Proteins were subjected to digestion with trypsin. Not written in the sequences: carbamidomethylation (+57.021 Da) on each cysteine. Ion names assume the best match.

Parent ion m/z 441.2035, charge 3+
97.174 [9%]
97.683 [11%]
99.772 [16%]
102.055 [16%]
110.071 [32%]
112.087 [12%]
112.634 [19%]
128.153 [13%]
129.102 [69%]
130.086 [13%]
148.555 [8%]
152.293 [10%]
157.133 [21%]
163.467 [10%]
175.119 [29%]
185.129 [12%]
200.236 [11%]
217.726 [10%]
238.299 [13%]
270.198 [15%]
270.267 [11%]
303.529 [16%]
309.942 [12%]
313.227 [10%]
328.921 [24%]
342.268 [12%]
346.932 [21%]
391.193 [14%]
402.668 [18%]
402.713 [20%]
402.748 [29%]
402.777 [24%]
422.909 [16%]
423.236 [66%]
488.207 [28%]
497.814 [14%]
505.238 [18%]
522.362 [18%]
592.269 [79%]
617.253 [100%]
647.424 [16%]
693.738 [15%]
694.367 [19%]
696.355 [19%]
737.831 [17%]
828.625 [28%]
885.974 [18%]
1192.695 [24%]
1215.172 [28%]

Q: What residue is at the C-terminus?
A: The residue is arginine (R).

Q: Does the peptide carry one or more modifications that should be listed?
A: No, none.

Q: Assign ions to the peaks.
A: 175.12 is y1, 391.19 is y3, 505.24 is y4, 592.27 is y5, 488.21 is b4, 617.25 is b5, 102.06 is a1, 112.09 is imm R-17

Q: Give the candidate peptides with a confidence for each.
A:
#1 ERDSELSNSER, probability 99%